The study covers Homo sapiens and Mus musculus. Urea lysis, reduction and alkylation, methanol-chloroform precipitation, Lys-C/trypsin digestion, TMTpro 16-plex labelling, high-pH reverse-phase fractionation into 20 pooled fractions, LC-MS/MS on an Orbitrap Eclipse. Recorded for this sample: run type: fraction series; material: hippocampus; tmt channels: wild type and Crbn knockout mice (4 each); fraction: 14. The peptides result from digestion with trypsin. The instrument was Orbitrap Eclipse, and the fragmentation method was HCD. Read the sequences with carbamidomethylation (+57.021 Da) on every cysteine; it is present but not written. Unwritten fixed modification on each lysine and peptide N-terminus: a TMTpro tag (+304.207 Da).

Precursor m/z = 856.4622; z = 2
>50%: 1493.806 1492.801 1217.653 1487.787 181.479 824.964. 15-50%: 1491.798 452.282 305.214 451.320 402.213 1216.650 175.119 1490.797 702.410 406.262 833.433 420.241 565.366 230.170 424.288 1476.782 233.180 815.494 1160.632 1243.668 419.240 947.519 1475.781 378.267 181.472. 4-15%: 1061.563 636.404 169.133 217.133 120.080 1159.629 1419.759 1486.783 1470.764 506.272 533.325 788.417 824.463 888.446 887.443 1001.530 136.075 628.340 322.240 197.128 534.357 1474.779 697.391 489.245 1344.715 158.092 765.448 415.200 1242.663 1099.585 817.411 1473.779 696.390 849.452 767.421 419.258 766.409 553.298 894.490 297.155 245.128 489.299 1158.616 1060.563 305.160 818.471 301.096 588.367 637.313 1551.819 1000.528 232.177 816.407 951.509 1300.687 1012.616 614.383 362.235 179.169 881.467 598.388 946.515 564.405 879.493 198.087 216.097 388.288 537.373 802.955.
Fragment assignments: {"175.119": "y1 +R", "419.240": "y3 +PF", "506.272": "y4 +S", "637.313": "y5 +M", "833.433": "y7 +PV", "946.515": "y8 +L", "1060.563": "y9 +N", "1159.629": "y10 +V", "406.262": "b1 +T", "553.298": "b2 +M[Oxidation]", "766.409": "b4 +VN", "879.493": "b5 +L", "158.092": "y1-NH3", "305.160": "y2-NH3", "402.213": "y3-NH3", "489.245": "y4-NH3", "816.407": "y7-NH3", "1242.663": "y11-CH4SO", "489.299": "b2-CH4SO", "588.367": "b3-CH4SO", "702.410": "b4-CH4SO", "815.494": "b5-CH4SO", "378.267": "a1", "824.463": "parent-CH4SO++", "120.080": "immonium F", "305.214": "whole tag", "1160.632": "y10 isotope"}
Assignment: TM[Oxidation]VNLPVMSPFR
Assignment confidence: 99%
Elemental formula: C70[13C]7H127N17[15N]2O20S2
Error: -1.4 ppm
Share of listed intensity explained: 23%
Protein: Inositol-trisphosphate 3-kinase A (Itpka, Q8R071)
Location: 170-181